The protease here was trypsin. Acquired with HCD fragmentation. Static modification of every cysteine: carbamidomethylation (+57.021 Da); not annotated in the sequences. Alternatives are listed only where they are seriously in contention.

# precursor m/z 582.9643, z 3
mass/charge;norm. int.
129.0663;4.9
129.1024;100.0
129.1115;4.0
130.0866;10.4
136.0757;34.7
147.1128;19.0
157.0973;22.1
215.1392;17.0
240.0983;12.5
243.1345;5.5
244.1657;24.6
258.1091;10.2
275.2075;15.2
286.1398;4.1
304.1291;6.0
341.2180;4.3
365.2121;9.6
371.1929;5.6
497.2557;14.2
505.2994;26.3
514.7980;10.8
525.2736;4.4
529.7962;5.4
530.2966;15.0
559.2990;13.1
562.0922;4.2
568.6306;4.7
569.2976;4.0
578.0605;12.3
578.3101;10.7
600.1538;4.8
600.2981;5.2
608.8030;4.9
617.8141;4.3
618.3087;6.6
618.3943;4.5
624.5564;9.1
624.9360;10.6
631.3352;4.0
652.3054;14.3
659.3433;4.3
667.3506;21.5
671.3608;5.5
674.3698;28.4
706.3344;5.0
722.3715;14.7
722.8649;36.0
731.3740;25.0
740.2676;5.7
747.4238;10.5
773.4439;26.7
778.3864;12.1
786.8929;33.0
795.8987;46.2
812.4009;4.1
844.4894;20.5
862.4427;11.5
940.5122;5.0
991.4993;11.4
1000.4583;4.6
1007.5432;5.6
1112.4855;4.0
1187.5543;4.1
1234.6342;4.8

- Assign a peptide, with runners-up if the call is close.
  [Carbamyl]-IEQVDKEDEITEKK
Probability correct: 0.99

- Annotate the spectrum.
  * 147.1128 = y1
* 275.2075 = y2
* 505.2994 = y4
* 747.4238 = y6
* 862.4427 = y7
* 991.4993 = y8
* 617.8141 = y10++
* 667.3506 = y11++
* 731.3740 = y12++
* 795.8987 = y13++
* 157.0973 = b1
* 286.1398 = b2
* 1000.4583 = b8
* 130.0866 = y1-NH3
* 365.2121 = y6-H2O++
* 608.8030 = y10-H2O++
* 722.3715 = y12-H2O++
* 722.8649 = y12-NH3++
* 786.8929 = y13-H2O++
* 1112.4855 = b9-NH3
* 129.1024 = a1
* 215.1392 = int IT
* 240.0983 = int EQ-H2O
* 243.1345 = int EI
* 258.1091 = int EQ